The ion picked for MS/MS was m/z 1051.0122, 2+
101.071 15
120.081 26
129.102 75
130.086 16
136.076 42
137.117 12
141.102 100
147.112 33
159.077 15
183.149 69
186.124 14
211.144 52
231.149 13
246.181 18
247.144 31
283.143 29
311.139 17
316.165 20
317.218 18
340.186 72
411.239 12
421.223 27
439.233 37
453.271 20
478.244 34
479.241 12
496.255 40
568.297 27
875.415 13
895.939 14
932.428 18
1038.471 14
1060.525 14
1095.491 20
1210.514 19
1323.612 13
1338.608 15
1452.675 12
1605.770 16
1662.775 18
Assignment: KFYPLEIDYGQDEE(+57.02)AVK (35%) / KFYPLEIDYGQDE(+57.02)EAVK (35%) / none of these (30%)
The site of the modification is ambiguous.
Measured neutral mass: 2100.010 Da
What each peak is under the best match: 101.071 immonium Q, 120.081 immonium F, 129.102 y1-H2O+, 130.086 y1-NH3+, 136.076 immonium Y, 147.112 y1+, 246.181 y2+, 317.218 y3+, 340.186 internal PLE, 411.239 a3+, 421.223 b3-H2O+, 439.233 b3+, 453.271 internal PLEI, 568.297 internal PLEID, 875.415 y7+, 932.428 y8+, 1095.491 y9+, 1210.514 y10+, 1323.612 y11+, 1662.775 y14+

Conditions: This one is from Homo sapiens. Recorded for this sample: strain: HEK293T; material: nuclear extract pull-down; extract: mononucleosome pull-down, in-gel digest; bait: H2AK119ub1 mononucleosome and unmodified H2A mononucleosome mixed. Peptides were generated by digestion with trypsin. Acquisition: HCD on Q Exactive.